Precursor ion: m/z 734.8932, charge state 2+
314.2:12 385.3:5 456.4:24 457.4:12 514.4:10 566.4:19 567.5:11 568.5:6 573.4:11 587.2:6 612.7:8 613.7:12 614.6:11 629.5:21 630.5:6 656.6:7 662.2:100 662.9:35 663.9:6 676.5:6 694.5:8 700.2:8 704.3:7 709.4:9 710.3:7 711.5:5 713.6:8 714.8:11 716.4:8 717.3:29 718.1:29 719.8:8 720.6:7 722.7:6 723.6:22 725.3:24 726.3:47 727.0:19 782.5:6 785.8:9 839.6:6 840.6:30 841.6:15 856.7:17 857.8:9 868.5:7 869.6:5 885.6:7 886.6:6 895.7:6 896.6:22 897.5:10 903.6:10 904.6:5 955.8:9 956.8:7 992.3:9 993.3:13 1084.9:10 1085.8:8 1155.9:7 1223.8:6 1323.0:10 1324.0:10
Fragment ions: b3 at 314.2; b4 at 385.3; b5 or y5-18 at 514.4; y6 at 629.5; y6 iso1 at 630.5; a7 at 656.6; b13(2+) at 662.2; parent-18(2+) at 726.3; y8-17 at 839.6; b8 at 840.6; b8 iso1 at 841.6; y8 at 856.7; y8 iso1 at 857.8; y9 at 955.8; y9 iso1 at 956.8; y11 at 1155.9; b12 at 1223.8; b13 at 1323.0; b13 iso1 at 1324.0
Top hit: [+42.0106]-AEAAEVARPTQGVK
Estimated confidence: 0.99
Mods: acetylation on the N-terminus | Calculated mass: 1467.7682 Da | Precursor error: +2.5 ppm | Bond coverage: 7 of 13 | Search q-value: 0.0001 | Species: Selaginella moellendorffii | Neutral mass: 1467.772 Da | Stretches of unproven order: A1-A3, A7-R8, P9-G12

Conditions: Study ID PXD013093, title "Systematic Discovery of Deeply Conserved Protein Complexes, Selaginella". Sample source (organism): Selaginella moellendorffii. Sample conditions: run type: fraction series; material: green tissue; extract: native protein extract, size exclusion chromatography; fraction: SEC fraction 26. Cleavage enzyme: trypsin. MS instrument: Orbitrap Fusion Lumos. Expect fragment mass errors of up to 0.5 m/z.